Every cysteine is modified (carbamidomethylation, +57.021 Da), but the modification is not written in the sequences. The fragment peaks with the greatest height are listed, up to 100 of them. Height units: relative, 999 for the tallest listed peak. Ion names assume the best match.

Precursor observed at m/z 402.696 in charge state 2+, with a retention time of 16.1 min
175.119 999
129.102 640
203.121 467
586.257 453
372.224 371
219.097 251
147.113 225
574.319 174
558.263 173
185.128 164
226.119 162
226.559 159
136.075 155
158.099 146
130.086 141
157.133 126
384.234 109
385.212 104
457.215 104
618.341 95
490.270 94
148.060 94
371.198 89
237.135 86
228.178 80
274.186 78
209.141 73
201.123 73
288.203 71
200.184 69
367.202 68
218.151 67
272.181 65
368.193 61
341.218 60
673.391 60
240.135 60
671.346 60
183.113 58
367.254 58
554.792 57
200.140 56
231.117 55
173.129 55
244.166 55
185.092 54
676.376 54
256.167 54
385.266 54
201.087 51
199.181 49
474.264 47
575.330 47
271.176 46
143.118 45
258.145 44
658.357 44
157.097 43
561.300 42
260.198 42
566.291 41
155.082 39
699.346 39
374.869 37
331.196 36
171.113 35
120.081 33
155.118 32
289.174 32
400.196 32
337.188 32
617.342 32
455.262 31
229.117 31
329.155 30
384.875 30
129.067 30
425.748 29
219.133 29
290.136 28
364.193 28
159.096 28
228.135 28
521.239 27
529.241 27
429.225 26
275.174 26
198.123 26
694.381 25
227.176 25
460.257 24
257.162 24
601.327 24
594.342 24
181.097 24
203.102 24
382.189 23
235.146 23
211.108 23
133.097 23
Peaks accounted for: none made
ID: none found
Precursor neutral mass: 803.377 Da

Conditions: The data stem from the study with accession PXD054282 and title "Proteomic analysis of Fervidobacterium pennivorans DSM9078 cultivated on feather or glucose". The sample was obtained from Fervidobacterium pennivorans DSM 9078. Recorded for this sample: strain: DSM 9078; genome: CP003260. Peptides were produced with trypsin as the protease. Run on Orbitrap Exploris 480.